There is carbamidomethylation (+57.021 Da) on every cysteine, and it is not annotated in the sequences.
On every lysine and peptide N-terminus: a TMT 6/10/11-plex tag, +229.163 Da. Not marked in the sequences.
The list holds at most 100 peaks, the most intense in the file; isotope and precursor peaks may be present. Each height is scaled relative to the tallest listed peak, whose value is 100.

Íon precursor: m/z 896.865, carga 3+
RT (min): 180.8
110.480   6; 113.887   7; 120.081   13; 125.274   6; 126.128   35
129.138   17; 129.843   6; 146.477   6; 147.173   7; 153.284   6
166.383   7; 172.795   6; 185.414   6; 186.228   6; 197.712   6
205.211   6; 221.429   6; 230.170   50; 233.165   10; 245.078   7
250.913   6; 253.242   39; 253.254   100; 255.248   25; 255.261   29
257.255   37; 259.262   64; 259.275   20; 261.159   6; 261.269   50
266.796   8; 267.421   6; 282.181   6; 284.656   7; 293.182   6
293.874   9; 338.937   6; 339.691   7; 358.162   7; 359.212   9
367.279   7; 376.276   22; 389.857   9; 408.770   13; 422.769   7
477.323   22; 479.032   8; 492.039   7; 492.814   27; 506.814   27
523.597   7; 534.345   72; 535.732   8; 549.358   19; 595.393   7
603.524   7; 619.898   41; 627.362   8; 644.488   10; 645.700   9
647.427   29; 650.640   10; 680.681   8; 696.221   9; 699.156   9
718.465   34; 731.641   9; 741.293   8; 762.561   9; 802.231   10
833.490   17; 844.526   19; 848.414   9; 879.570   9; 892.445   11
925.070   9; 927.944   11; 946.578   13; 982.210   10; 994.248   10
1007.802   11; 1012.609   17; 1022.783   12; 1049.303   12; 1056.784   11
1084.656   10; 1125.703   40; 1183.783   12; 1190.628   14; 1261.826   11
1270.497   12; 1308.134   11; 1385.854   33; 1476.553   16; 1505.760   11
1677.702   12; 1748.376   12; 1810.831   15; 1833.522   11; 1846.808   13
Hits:
#1 EKQPAIIFIDELDAIGTK - 0.99
Mods: only the fixed ones
Molecular formula: C115[13C]12H209N24[15N]3O35
Monoisotopic mass: 2687.5718 Da
Cleavages seen: 13 of 17
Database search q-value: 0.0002
Protein match: 26S proteasome regulatory subunit T5 (MGAL_10B045249, A0A8B6BI87)
Position in protein: 266-283
Order not shown by the fragments: K2-Q3, P4-A5, I9-E11
Fragment matches:
m/z 120.081: immonium F
m/z 126.128: tag reporter
m/z 129.138: tag reporter
m/z 230.170: whole tag
m/z 282.181: int PAI
m/z 358.162: int IDE
m/z 359.212: b1
m/z 376.276: y1
m/z 422.769: b3^2
m/z 477.323: y2
m/z 506.814: b5^2
m/z 534.345: y3
m/z 619.898: b7^2
m/z 647.427: y4
m/z 718.465: y5
m/z 833.490: y6
m/z 844.526: b3
m/z 946.578: y7
m/z 1012.609: b5
m/z 1125.703: b6
m/z 1385.854: b8

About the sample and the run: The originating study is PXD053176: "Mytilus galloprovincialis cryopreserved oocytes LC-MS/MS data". The sample originates from Mytilus galloprovincialis. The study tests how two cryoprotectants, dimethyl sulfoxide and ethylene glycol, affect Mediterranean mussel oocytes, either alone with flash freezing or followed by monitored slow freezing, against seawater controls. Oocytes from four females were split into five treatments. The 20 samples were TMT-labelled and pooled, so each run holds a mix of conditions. Recorded for this sample: material: oocytes; multiplexed conditions: seawater control, DMSO 1.5 M, ethylene glycol 1.5 M, each cryoprotectant with flash freezing or monitored slow freezing; fraction: 5. The digesting enzyme was trypsin. Mass spectrometer used: LTQ Orbitrap Elite.